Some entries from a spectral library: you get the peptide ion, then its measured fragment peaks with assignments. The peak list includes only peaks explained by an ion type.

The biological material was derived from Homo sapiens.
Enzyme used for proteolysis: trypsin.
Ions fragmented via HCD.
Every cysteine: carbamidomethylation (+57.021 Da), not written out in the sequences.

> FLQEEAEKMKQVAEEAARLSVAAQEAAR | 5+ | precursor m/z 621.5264
[101.0715 17] [immonium Q]
[102.0555 17] [immonium E]
[120.0810 100] [immonium F]
[175.1194 16] [y1]
[233.1650 59] [a2]
[242.1501 7] [int. VAA]
[246.1569 7] [y2]
[261.1594 14] [b2]
[278.6465 7] [y5-18(2+)]
[317.1931 22] [y3]
[371.2303 6] [int. LSVA]
[446.2368 32] [y4]
[557.2670 14] [y5-17]
[574.2934 18] [y5]
[627.3257 8] [y6-18]
[628.2988 6] [y6-17]
[645.3291 10] [y6]
[657.3695 13] [y13(2+)]
[716.3686 7] [y7]
[721.8895 16] [y14(2+)]
[786.4113 22] [y15(2+)]
[815.4431 7] [y8]
[821.9299 31] [y16(2+)]
[871.4648 14] [y17(2+)]
[935.4944 11] [y18(2+)]
[998.5349 7] [y10-17]
[999.5364 9] [y19(2+)]
[1065.0576 8] [y20(2+)]
P(correct): 99%